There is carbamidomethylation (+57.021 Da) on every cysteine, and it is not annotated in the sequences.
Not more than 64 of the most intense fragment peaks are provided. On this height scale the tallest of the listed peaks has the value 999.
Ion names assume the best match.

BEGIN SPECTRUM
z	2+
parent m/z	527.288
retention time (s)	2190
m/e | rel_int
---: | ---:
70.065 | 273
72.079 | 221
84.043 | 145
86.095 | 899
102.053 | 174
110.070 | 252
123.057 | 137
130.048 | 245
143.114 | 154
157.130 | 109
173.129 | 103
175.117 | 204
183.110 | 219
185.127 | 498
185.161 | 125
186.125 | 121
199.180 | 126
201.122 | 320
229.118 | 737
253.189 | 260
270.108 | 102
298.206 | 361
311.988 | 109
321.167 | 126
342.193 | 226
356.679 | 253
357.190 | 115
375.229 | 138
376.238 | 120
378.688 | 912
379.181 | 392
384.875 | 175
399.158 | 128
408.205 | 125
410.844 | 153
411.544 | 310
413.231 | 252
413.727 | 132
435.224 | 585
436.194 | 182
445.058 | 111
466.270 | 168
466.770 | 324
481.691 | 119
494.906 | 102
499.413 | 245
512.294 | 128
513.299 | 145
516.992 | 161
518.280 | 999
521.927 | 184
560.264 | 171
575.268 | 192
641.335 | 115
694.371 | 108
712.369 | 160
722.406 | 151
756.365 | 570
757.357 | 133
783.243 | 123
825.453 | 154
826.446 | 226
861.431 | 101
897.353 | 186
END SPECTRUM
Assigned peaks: 72.079 immonium V; 84.043 immonium E-H2O; 86.095 immonium L/I; 102.053 a1; 110.070 immonium H; 175.117 y1; 201.122 a2; 229.118 b2; 321.167 y5++; 375.229 y3; 413.231 b4; 512.294 y4; 518.280 p-H2O++; 641.335 y5; 694.371 y6-H2O; 712.369 y6; 825.453 y7; 861.431 b8-H2O
Assignment: EVIAEHTVR (confident, 99%)
Molecular formula: C45H76N14O15
Monoisotopic mass: 1052.5615 Da
Backbone bonds with an ion: 6 of 8
Protein: Fructose-bisphosphate aldolase (L484_013807, W9R450)
Protein positions: 241-249
Precursor neutral mass: 1052.561 Da
Cleavage: one end was not made by the enzyme
Order not shown by the fragments: E1-V2, T7-V8

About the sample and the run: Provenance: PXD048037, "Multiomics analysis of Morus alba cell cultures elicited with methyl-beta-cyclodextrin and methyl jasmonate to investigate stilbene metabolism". Material from Morus alba was analysed. Conditions of this sample: material: suspension culture cells; extract: total protein, phenol extraction, tryptic digest. Protein digestion was performed with trypsin. Which instrument and fragmentation? 6550 iFunnel Q-TOF LC/MS and CID.